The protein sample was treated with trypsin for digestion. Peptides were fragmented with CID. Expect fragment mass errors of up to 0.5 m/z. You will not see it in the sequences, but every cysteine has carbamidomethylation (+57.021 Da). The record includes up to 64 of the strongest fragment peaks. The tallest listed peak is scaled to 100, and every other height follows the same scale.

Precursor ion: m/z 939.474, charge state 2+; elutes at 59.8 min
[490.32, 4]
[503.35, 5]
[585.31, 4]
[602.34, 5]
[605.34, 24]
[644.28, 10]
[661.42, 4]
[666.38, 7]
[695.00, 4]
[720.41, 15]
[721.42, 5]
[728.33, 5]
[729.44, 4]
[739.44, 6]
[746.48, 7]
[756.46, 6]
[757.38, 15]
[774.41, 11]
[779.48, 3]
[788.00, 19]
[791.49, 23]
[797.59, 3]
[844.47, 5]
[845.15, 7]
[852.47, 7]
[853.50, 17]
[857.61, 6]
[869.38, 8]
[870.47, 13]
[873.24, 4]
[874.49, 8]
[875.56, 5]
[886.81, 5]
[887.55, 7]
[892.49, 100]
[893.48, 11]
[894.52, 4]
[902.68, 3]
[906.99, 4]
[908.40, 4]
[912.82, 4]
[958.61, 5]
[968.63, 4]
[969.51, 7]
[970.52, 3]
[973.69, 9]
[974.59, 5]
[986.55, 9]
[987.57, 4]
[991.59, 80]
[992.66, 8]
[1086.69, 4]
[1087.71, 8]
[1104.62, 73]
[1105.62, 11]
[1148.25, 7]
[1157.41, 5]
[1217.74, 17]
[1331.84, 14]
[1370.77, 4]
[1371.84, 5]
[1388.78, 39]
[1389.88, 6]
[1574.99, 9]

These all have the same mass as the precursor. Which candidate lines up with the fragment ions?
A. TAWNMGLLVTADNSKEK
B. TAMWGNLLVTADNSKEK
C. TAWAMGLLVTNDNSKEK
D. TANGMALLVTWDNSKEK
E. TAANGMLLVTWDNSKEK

Best fit: B
Matched b and y fragment ions: 13 for A, 20 for B, 4 for C, 4 for D and 4 for E.

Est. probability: 99%
Ion assignments: y5 at 605.34; y6 +D at 720.41; y7 +A at 791.49; y8 +T at 892.49; y9 +V at 991.59; y10 +L at 1104.62; y11 +L at 1217.74; y12 +N at 1331.84; y12++ at 666.38; y13 +G at 1388.78; y13++ at 695.00; y14 +W at 1574.99; y14++ at 788.00; y15++ +M at 853.50; b4 at 490.32; b6 +GN at 661.42; b7 +L at 774.41; b8 +L at 887.55; b9 +V at 986.55; y8-H2O at 874.49; y10-H2O at 1086.69; y13-NH3 at 1371.84; b6-NH3 at 644.28; b7-H2O at 756.46; b7-NH3 at 757.38; b8-H2O at 869.38; b8-NH3 at 870.47; b9-H2O at 968.63; b9-NH3 at 969.51; a7 at 746.48; a9 at 958.61; y6 isotope at 721.42; y8 isotope at 893.48; b9-NH3 isotope at 970.52; b9 isotope at 987.57; y9 isotope at 992.66; y10 isotope at 1105.62; y13 isotope at 1389.88